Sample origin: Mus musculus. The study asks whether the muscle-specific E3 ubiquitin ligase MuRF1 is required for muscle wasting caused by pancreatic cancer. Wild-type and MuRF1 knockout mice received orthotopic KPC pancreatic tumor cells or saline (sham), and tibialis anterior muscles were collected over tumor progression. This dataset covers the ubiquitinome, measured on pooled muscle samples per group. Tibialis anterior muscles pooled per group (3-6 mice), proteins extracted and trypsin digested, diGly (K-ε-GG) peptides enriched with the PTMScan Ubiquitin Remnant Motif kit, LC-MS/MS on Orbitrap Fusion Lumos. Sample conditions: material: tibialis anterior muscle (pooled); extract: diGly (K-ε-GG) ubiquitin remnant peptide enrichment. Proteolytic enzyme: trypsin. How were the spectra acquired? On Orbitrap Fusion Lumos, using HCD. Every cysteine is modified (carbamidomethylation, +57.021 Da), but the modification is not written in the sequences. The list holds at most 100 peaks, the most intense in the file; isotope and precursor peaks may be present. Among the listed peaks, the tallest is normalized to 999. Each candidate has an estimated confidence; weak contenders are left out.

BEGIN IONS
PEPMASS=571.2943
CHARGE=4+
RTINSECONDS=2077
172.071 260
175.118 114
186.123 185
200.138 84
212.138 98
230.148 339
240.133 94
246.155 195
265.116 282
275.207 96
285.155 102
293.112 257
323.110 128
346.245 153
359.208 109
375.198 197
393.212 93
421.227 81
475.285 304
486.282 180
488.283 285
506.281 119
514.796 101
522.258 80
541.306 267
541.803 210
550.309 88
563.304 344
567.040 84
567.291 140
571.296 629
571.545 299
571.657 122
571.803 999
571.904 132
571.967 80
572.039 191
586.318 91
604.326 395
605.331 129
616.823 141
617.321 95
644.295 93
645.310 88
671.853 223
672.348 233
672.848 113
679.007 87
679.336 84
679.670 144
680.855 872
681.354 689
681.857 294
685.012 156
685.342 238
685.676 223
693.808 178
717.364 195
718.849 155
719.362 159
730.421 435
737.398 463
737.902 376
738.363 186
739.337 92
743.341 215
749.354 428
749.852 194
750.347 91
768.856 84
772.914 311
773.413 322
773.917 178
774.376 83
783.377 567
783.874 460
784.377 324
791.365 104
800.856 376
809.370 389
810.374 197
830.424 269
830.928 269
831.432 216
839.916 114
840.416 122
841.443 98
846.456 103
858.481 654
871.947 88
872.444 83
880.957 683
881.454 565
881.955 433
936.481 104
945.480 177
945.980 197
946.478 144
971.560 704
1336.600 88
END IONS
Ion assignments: 200.138 is AK internal, 212.138 is b2-H2O, 230.148 is b2, 265.116 is YE-CO internal, 275.207 is y2, 293.112 is YE internal, 346.245 is y3, 359.208 is y6 2+, 375.198 is b3-H2O, 393.212 is b3, 475.285 is y4, 522.258 is b4, 567.040 is parent-NH3 4+, 567.291 is parent-NH3 4+ M+1, 571.296 is parent 4+, 571.545 is parent 4+ M+1, 586.318 is y5-H2O, 604.326 is y5, 605.331 is y5 M+1, 616.823 is y10 2+, 617.321 is y10 2+ M+1, 671.853 is y11-H2O 2+, 672.348 is y11-NH3 2+, 672.848 is y11-NH3 2+ M+1, 680.855 is y11 2+, 681.354 is y11 2+ M+1, 681.857 is y11 2+ M+2, 685.012 is y17 3+, 685.342 is y17 3+ M+1, 685.676 is y17 3+ M+2, 718.849 is b12 2+, 737.398 is y12 2+, 737.902 is y12 2+ M+1, 772.914 is y13 2+, 773.413 is y13 2+ M+1, 773.917 is y13 2+ M+2, 774.376 is b13-H2O 2+, 783.377 is b13 2+, 783.874 is b13 2+ M+1, 784.377 is b13 2+ M+2, 791.365 is b7-H2O, 809.370 is b7, 810.374 is b7 M+1, 830.424 is y14 2+, 830.928 is y14 2+ M+1, 831.432 is y14 2+ M+2, 839.916 is b14 2+, 840.416 is b14 2+ M+1, 846.456 is y7, 871.947 is y15-H2O 2+, 872.444 is y15-H2O 2+ M+1, 880.957 is y15 2+, 881.454 is y15 2+ M+1, 881.955 is y15 2+ M+2, 936.481 is y16-H2O 2+, 945.480 is y16 2+, 945.980 is y16 2+ M+1, 946.478 is y16 2+ M+2
Putative peptide: TKYETDAIQRTEELEEAKK
Estimated confidence: 99%
PTMs: none | Calculated mass: 2281.1438 Da | Precursor mass error: +1.9 ppm | Share of listed intensity explained: 62% | Precursor neutral mass: 2281.148 Da | Stretches of unproven order: T1-K2, R10-E12